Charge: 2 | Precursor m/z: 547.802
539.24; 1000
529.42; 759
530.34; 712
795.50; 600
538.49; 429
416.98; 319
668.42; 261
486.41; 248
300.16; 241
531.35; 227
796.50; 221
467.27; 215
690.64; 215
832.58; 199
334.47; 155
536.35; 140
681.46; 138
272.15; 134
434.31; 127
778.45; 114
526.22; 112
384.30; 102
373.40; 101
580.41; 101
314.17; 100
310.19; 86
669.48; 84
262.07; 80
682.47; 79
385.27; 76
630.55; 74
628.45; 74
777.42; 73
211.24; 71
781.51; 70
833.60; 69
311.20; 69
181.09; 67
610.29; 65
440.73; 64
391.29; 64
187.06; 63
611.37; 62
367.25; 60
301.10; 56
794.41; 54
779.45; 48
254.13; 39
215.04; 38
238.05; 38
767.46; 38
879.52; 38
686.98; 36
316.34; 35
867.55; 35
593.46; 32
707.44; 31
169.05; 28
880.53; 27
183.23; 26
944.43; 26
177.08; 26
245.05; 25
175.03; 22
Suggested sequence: LWNTLGVC[+57.0215]K[+4.0251]
Confidence in the match: confident
Modifications: carbamidomethylation on C8 and a SILAC label on K9
Monoisotopic mass: 1093.5892 Da
Intensity explained: 40%
Species: Homo sapiens
Measured neutral mass: 1093.589 Da
Order not shown by the fragments: L1-W2, G6-V7
Marked peaks: 272.15 (a2) | 300.16 (b2) | 311.20 (y2) | 467.27 (y4) | 539.24 (parent-18^2+) | 580.41 (y5) | 610.29 (b5-18) | 628.45 (b5) | 668.42 (b6-17) | 669.48 (b6-17 13C) | 681.46 (y6) | 682.47 (y6 13C) | 767.46 (b7-17) | 777.42 (y7-18) | 778.45 (y7-17) | 779.45 (y7-17 13C) | 795.50 (y7) | 796.50 (y7 13C) | 944.43 (b8)

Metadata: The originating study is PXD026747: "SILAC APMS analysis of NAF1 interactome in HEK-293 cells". This sample is of Homo sapiens origin. Sample conditions: strain: Flp-In T-REx 293; material: cells; time: 3 h induction. Enzyme used for proteolysis: trypsin. What were the spectra measured on? LTQ Orbitrap Elite. Fragment masses are of low resolution, good to about 0.5 m/z.